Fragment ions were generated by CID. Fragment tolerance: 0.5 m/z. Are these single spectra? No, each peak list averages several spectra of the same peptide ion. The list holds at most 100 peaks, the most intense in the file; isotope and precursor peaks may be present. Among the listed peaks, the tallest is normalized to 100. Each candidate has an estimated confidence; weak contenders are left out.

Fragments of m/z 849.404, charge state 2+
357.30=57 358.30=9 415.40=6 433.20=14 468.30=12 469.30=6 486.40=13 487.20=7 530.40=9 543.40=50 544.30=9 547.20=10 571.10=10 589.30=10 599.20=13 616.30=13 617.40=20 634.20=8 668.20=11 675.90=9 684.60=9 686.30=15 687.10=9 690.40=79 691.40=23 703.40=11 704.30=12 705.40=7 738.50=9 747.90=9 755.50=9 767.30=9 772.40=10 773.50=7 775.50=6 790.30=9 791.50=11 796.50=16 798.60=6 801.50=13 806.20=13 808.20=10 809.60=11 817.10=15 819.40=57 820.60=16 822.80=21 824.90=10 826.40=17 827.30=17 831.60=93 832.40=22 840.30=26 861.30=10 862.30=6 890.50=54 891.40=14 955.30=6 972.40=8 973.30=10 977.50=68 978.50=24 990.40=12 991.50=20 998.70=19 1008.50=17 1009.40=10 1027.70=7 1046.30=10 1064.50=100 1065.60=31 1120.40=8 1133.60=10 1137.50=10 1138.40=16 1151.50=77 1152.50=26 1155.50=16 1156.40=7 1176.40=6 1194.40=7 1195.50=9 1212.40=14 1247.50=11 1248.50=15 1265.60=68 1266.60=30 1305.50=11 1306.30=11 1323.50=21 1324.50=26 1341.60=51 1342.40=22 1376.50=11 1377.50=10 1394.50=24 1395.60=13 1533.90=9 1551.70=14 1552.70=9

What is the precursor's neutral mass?
1696.793 Da, from (m/z − 1.00728) × 2.

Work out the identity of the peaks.
y3 at 357.30 | y4 at 486.40 | y5 at 543.40 | y6 at 690.40 | y7 at 819.40 | y8 at 890.50 | y9 at 977.50 | y10 at 1064.50 | y11 at 1151.50 | y12 at 1265.60 | y13 at 1394.50 | b4 at 433.20 | b5 at 547.20 | b6 at 634.20 | b10 at 1008.50 | b11 at 1155.50 | b13 at 1341.60 | b15 at 1551.70 | y4-18 at 468.30 | y11-18 at 1133.60 | b4-18 at 415.40 | b6-18 at 616.30 | b7-18 at 703.40 | b7-17 at 704.30 | b8-18 at 790.30 | b9-18 at 861.30 | b10-18 at 990.40 | b10-17 at 991.50 | b11-18 at 1137.50 | b12-18 at 1194.40 | b12-17 at 1195.50 | b13-18 at 1323.50 | b13-17 at 1324.50 | precursor-18^2 at 840.30 | y3 M+1 at 358.30 | y5 M+1 at 544.30 | y6 M+1 at 691.40 | b7-17 M+1 at 705.40 | y7 M+1 at 820.60 | y8 M+1 at 891.40 | y9 M+1 at 978.50 | b10 M+1 at 1009.40 | y10 M+1 at 1065.60 | y11 M+1 at 1152.50 | b11 M+1 at 1156.40 | y12 M+1 at 1266.60 | b13 M+1 at 1342.40 | y13 M+1 at 1395.60 | b15 M+1 at 1552.70

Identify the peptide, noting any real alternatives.
FGVENSSSAEFGEPLK (prob. 99%)

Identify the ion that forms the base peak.
It is y10 at m/z 1064.50: the last 10 residues (SSAEFGEPLK), charge 1+.

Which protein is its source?
Uncharacterized protein C15A10.07 (SPAC15A10.07, O13727), residues 133 to 148.